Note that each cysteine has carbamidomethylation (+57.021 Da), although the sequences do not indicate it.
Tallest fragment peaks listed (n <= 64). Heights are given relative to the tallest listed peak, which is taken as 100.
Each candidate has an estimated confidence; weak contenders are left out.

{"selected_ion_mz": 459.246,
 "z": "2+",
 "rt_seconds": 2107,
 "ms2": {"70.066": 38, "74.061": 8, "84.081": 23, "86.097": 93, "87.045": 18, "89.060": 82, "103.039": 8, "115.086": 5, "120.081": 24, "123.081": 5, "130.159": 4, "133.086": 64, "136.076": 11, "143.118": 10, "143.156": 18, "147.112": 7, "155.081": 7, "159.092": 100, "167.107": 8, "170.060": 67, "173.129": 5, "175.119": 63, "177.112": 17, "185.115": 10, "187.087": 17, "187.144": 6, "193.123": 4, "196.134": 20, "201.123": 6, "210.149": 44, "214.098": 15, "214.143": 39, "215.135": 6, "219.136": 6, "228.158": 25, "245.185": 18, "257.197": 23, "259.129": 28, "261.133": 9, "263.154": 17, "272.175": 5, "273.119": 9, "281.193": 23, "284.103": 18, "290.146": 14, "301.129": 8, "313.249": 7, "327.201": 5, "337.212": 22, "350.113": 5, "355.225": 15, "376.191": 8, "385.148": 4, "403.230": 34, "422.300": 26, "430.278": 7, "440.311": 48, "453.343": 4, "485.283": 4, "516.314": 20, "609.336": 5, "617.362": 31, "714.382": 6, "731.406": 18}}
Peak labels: 175.119 y(1) +R | 290.146 y(2) +D | 403.230 y(3) +L | 516.314 y(4) +L | 617.362 y(5) +T | 731.406 y(6) +N | 301.129 b(2) +WN | 273.119 y(2)-NH3 | 714.382 y(6)-NH3 | 284.103 b(2)-NH3 | 385.148 b(3)-NH3 | 74.061 imm(T) | 86.097 imm(L/I) | 159.092 imm(W)
Top candidate: WNTLLDR
Confidence: 99%
Mods: none
Calculated mass: 916.4767 Da
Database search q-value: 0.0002
Protein match: Uncharacterized protein (LOC112283890, A0A2K1KEL5)

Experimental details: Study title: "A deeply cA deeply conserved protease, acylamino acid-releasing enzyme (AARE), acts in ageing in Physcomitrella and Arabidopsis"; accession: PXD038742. Sample conditions: organism: Physcomitrella patens. Digestion: trypsin. Mass spectrometer: Q Exactive.